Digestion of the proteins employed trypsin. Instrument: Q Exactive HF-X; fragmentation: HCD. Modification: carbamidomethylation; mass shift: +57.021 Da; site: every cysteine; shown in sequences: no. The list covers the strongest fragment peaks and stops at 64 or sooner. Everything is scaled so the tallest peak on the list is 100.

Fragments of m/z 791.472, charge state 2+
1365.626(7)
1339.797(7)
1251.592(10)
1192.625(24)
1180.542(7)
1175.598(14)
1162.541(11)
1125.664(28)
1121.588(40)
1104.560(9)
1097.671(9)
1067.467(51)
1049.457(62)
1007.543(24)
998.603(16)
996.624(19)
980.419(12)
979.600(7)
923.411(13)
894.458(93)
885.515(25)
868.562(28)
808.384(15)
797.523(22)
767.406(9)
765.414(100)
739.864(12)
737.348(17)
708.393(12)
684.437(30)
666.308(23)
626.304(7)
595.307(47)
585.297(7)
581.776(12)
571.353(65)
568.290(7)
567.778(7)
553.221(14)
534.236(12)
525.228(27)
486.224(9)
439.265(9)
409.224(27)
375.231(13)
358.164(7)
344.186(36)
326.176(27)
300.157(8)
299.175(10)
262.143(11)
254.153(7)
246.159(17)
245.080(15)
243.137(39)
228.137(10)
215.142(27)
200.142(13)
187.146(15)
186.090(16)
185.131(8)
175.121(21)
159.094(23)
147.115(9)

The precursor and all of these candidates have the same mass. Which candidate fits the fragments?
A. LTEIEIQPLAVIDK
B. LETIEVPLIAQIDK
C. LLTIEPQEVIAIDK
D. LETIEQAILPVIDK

Choose D, LETIEQAILPVIDK. b and y ions that find a matching peak: 7 for A, 8 for B, 3 for C and 12 for D.

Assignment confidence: very high
Matched peaks:
147.12: y1
215.14: a2
243.14: b2
262.14: y2
326.18: b3-H2O
344.19: b3
375.23: y3
439.27: b4-H2O
571.35: y5
684.44: y6
767.41: b7-H2O
797.52: y7
868.56: y8
979.60: y9-NH3
996.62: y9
1125.66: y10
1339.80: y12